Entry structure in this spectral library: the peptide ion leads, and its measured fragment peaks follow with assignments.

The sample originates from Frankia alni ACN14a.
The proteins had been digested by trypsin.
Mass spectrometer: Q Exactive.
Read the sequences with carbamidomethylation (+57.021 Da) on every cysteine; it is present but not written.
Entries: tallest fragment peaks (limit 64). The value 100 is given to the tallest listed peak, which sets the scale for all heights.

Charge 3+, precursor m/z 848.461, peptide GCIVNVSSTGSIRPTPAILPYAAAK
185.165 [6] internal-IV-CO, 186.124 [5] internal-VN-CO, 190.064 [8] a_2, 201.033 [13]
213.160 [4] internal-IV, 214.119 [12] internal-VN, 218.059 [89] b_2, 218.150 [14] y_2
233.129 [6] internal-PY-CO, 240.134 [34], 261.123 [8] internal-PY, 282.181 [4] internal-PAI
289.187 [13] y_3, 327.202 [6] internal-IVN, 331.143 [54] b_3, 332.159 [20] internal-PYA
360.225 [10] y_4, 402.216 [6] a_4, 403.198 [12] internal-PYAA, 430.212 [9] b_4
436.219 [5], 474.235 [6] internal-PYAAA, 499.232 [7], 506.276 [5]
527.227 [10] b_5-NH3, 544.254 [6] b_5, 598.300 [4], 620.341 [41] y_6
626.298 [8] b_6-NH3, 643.323 [12] b_6, 684.906 [5] y_13²⁺, 691.380 [4]
733.422 [11] y_7, 787.446 [11], 813.474 [12] y_16²⁺, 843.480 [4]
858.482 [4], 863.998 [8] y_17²⁺, 907.511 [18] y_18²⁺, 942.534 [5]
951.029 [100] y_19²⁺, 1000.562 [26] y_20²⁺, 1014.593 [5] y_10, 1018.516 [9]
1049.082 [5], 1055.549 [4], 1057.585 [61] y_21²⁺, 1098.620 [5] y_11-NH3
1107.122 [43] y_22²⁺, 1112.619 [5], 1113.098 [5], 1117.586 [6]
1163.669 [9] y_23²⁺, 1168.639 [7], 1194.680 [4] y_12-H2O, 1212.693 [7] y_12
1281.714 [21], 1380.788 [5], 1381.760 [8], 1382.742 [4]
1480.811 [4], 1494.827 [13], 1593.901 [9], 1754.955 [5]
Probability: 99%

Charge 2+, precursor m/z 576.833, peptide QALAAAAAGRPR
84.081 [5], 86.097 [18] immonium L/I, 91.058 [7], 101.071 [5] a_1
110.072 [14], 112.087 [12] immonium R-NH3, 127.087 [21], 129.103 [37]
147.113 [13], 155.081 [16], 157.109 [4] y_1-H2O, 158.092 [11] y_1-NH3
167.056 [5], 172.108 [6] a_2, 175.119 [58] y_1, 182.093 [6] b_2-H2O
185.092 [5], 200.103 [23] b_2, 213.087 [6], 221.085 [7]
229.130 [4], 239.094 [29], 270.109 [19], 271.140 [7] internal-AAAG
272.170 [5] y_2, 285.010 [21], 296.161 [6] b_3-NH3, 299.065 [24]
313.186 [12] b_3, 333.191 [5], 342.176 [13], 344.974 [5]
349.705 [5] y_7²⁺, 355.070 [100], 367.197 [7] b_4-NH3, 400.986 [4]
415.033 [6], 418.993 [7], 420.745 [6] y_9²⁺, 437.247 [6] b_5-H2O
437.696 [6], 477.287 [7] y_10²⁺, 497.281 [5], 542.283 [5]
547.298 [13], 559.310 [29], 560.284 [18], 567.827 [20] precursor-H2O²⁺
568.325 [50] precursor-NH3²⁺, 579.289 [20], 627.366 [6] y_6, 666.323 [13]
681.380 [6] y_7-NH3, 698.401 [15] y_7, 752.413 [6] y_8-NH3, 753.345 [22]
769.444 [13] y_8, 785.372 [7], 823.458 [5] y_9-NH3, 840.465 [10] y_9
882.390 [4], 953.566 [4] y_10, 997.404 [6], 998.432 [4]
Probability: 99%

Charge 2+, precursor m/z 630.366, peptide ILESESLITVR
87.100 [4], 101.071 [5], 102.055 [8] immonium E, 110.072 [8]
120.081 [19], 129.066 [3], 129.102 [4], 136.076 [5]
157.134 [9], 171.149 [3], 173.129 [5] internal-SL-CO, 175.119 [24] y_1
185.129 [6], 185.165 [15], 191.118 [5], 197.128 [6] internal-IT-H2O
199.072 [5] internal-ES-H2O, 199.181 [100] a_2, 201.124 [5] internal-SL, 213.160 [6]
214.155 [9], 215.139 [9] internal-IT, 217.082 [5] internal-ES, 227.176 [46] b_2
242.150 [3], 243.134 [11] internal-LE, 244.093 [5], 274.187 [6] y_2
276.166 [4], 312.154 [3] internal-LES-H2O, 330.166 [4] internal-LES, 356.218 [5] b_3
375.235 [19] y_3, 375.717 [4], 397.134 [3], 402.284 [6]
488.319 [18] y_4, 510.223 [4], 517.313 [4], 528.231 [3]
588.345 [3], 589.329 [6], 601.404 [8] y_5, 616.380 [6]
680.911 [4], 681.410 [5], 688.436 [29] y_6, 700.333 [5]
715.446 [8], 750.426 [9], 758.956 [4], 773.448 [4]
806.445 [3], 816.472 [4], 817.479 [17] y_7, 851.989 [7]
904.510 [57] y_8, 928.560 [10], 945.504 [4], 1015.539 [14] y_9-H2O
1033.553 [93] y_9, 1046.548 [14], 1057.600 [6], 1146.635 [17] y_10
Probability: 99%

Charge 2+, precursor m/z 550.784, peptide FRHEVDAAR
110.072 [23] immonium H, 112.088 [19] immonium R-NH3, 120.081 [8] immonium F, 129.103 [9]
149.045 [10], 158.092 [8] y_1-NH3, 167.056 [22], 173.092 [6]
175.119 [96] y_1, 215.330 [22], 221.085 [24], 225.043 [32]
232.141 [8], 239.095 [100], 287.149 [28] b_2-NH3, 295.102 [22]
299.061 [28], 300.060 [6], 304.177 [27] b_2, 317.194 [76] y_3
355.066 [6], 369.123 [7], 392.689 [8] b_6²⁺, 399.198 [21] y_7²⁺
403.230 [10], 428.209 [7] b_7²⁺, 479.719 [94], 493.735 [37]
531.294 [6] y_5, 533.767 [7], 542.277 [27] precursor-NH3²⁺, 542.783 [30] precursor-NH3²⁺ 13C
660.335 [16] y_6, 699.384 [9], 784.372 [53] b_6, 797.388 [45] y_7
898.452 [7] a_8, 926.457 [8] b_8, 927.470 [9]
Probability: 99%